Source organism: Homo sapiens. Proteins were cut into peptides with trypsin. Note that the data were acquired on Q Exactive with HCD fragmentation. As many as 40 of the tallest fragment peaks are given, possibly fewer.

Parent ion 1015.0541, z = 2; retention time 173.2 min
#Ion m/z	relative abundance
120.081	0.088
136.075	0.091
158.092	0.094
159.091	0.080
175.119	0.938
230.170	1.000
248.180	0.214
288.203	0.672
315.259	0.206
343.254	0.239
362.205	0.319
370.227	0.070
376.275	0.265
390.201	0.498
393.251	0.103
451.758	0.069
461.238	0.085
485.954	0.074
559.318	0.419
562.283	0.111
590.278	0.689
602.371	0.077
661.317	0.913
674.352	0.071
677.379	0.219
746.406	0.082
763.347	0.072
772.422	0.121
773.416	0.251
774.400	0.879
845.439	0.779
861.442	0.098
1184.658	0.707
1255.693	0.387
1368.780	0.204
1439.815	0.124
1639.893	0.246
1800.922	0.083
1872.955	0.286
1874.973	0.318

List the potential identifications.
(tmt)-C(cam)AEALAPLLSSLNVADR 99%

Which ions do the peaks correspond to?
mz,ion
230.170,whole tag
175.119,y(1)
661.317,b(4)
774.400,b(5)
845.439,b(6)
1184.658,y(11)
590.278,b(3)
390.201,b(1)
1255.693,b(10)
362.205,a(1)
1639.893,y(16)
1368.780,y(13)
1439.815,y(14)
562.283,a(3)
861.442,y(8)
158.092,y(1)-NH3
461.238,b(2)
746.406,a(5)

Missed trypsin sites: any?
None.